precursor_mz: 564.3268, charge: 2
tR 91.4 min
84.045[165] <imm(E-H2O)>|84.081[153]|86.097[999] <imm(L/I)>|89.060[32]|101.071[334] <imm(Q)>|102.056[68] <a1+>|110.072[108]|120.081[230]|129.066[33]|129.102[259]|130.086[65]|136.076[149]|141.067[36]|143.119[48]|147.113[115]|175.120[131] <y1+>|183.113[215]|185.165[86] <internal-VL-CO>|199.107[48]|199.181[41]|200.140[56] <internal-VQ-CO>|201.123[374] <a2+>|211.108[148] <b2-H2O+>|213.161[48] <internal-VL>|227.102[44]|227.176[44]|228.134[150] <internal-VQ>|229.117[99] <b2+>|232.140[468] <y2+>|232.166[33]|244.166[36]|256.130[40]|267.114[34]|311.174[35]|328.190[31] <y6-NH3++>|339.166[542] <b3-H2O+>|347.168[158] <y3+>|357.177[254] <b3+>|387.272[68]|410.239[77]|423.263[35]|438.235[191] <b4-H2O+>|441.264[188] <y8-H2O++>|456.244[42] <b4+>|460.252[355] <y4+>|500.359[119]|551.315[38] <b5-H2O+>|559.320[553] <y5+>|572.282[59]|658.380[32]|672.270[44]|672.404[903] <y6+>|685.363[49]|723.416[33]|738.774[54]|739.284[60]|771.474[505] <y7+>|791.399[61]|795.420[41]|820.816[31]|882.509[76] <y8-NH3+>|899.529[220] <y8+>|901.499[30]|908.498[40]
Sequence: EVQVLVLDGR 0.99
Formula: C49H86N14O16
Calculated monoisotopic mass: 1126.6346 Da
Error: +3.9 ppm
Explained intensity: 73%
Cleavages seen: 8 of 9
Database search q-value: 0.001
Measured neutral mass: 1126.639 Da

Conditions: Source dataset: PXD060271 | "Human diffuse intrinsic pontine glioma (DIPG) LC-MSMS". The sample comes from Homo sapiens. The study examines how H3.3K27M oncohistones drive CREB5/ID1 expression to sustain stem-like states in diffuse intrinsic pontine glioma (DIPG) cells, and how CREB5 works with the chromatin remodeler BRG1. This dataset is an anti-Flag immunoprecipitation mass spectrometry experiment in DIPG cells, comparing a Flag-tagged bait with an empty vector control. Conditions of this sample: material: cells; extract: anti-Flag immunoprecipitation. Peptides were produced with trypsin as the protease. Fragmentation: HCD; instrument: Q Exactive HF.